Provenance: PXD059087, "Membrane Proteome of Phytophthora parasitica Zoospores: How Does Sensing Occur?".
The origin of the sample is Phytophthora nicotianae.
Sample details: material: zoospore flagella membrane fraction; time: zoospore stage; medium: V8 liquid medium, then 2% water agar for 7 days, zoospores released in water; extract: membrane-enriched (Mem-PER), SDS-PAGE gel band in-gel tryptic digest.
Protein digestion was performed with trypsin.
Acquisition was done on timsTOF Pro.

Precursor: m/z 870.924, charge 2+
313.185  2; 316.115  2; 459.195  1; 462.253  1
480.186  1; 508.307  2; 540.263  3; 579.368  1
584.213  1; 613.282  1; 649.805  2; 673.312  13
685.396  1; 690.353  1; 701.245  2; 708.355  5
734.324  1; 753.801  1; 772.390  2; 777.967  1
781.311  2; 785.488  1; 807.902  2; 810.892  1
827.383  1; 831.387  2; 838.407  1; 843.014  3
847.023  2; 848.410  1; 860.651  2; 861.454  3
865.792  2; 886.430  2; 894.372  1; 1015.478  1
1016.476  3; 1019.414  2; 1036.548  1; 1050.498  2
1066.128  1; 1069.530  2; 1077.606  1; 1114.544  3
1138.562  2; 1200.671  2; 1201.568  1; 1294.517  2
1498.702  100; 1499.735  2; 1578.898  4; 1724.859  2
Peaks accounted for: y6 (673.31) | y7 +V (772.39) | y8 +N (886.43) | y9 +E (1015.48) | y10 +V (1114.54) | y11 +S (1201.57) | y14 +PAE (1498.70) | b5 (540.26) | b7-H2O (708.36) | b10-H2O (1050.50) | internal-PAESVE (613.28)
Best match: EIPAESVENVPQDDAK (fairly confident)
Formula: C73H117N19O30
Theoretical neutral mass: 1739.8214 Da
Intensity explained: 66%
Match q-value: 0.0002
Termini: one end was not made by the enzyme